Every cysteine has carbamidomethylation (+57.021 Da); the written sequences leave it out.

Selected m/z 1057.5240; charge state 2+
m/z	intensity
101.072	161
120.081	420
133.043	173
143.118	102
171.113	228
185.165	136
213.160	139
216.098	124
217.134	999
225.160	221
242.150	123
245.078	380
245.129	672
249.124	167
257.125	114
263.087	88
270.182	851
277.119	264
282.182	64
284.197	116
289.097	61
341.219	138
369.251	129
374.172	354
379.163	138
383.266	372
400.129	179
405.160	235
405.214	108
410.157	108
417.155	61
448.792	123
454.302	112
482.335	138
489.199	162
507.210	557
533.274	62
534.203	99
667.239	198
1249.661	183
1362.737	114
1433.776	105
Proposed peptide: GLVLVAFSQYLQQCPFED (confidence 90%)
Modified residues: only the fixed ones
Precursor mass error: +6.8 ppm
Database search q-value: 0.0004
Source protein: Albumin (ALB, P35747)
Residues: 45-62
Protein's organism: Equus caballus
Measured neutral mass: 2113.033 Da
Cleavage: one end was not made by the enzyme
Peak labels: 263.087 -> y2+; 410.157 -> y3+; 507.210 -> y4+; 667.239 -> y5+; 171.113 -> b2+; 270.182 -> b3+; 383.266 -> b4+; 482.335 -> b5+; 245.078 -> y2-H2O+; 489.199 -> y4-H2O+; 143.118 -> a2+; 284.197 -> int(LVA); 374.172 -> int(PFE); 379.163 -> int(SQY); 405.160 -> int(CPF); 405.214 -> int(QYL); 417.155 -> int(QQC); 533.274 -> int(QYLQ); 534.203 -> int(CPFE); 101.072 -> imm. Q; 120.081 -> imm. F; 133.043 -> imm. C(cam)

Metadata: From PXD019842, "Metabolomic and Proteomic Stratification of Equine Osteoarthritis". The sample originates from Equus caballus. The peptides result from digestion with trypsin. MS/MS acquired on Q Exactive.